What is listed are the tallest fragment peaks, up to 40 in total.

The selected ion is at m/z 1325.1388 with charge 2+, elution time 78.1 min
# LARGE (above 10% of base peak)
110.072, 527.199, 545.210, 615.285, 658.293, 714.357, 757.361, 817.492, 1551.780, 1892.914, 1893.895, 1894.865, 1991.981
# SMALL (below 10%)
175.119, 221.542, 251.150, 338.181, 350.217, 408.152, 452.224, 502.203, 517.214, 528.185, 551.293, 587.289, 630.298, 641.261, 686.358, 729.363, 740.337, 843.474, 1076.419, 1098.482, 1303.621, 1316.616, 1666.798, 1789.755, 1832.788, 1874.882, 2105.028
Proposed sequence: (+43.01)-YNSHLVPEDGTLTC(+57.02)SDPGIYVLR (probable, 90%)
Modified residues: carbamylation on the N-terminus and carbamidomethylation on C14
Theoretical neutral mass: 2648.2541 Da
Mass error: +3.4 ppm
Fragment matches:
110.072 → H immonium
175.119 → y1
251.150 → internal HL
338.181 → internal SHL
350.217 → internal HLV
408.152 → b3
452.224 → internal NSHL
517.214 → a4
527.199 → b4-H2O
528.185 → b4-NH3
545.210 → b4
630.298 → a5
641.261 → b5-NH3
658.293 → b5
729.363 → a6
740.337 → b6-NH3
757.361 → b6
817.492 → y7
1098.482 → b9
1316.616 → parent-NH3++
1551.780 → y14
1666.798 → y15
1832.788 → b16
1874.882 → y17-H2O
1892.914 → y17
1991.981 → y18

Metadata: The analysed material came from Homo sapiens. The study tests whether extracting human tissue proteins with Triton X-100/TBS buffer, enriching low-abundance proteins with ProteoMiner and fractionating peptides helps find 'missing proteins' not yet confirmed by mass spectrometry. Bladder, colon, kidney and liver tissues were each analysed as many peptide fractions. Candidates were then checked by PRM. Protease used: trypsin. Fragmentation = HCD.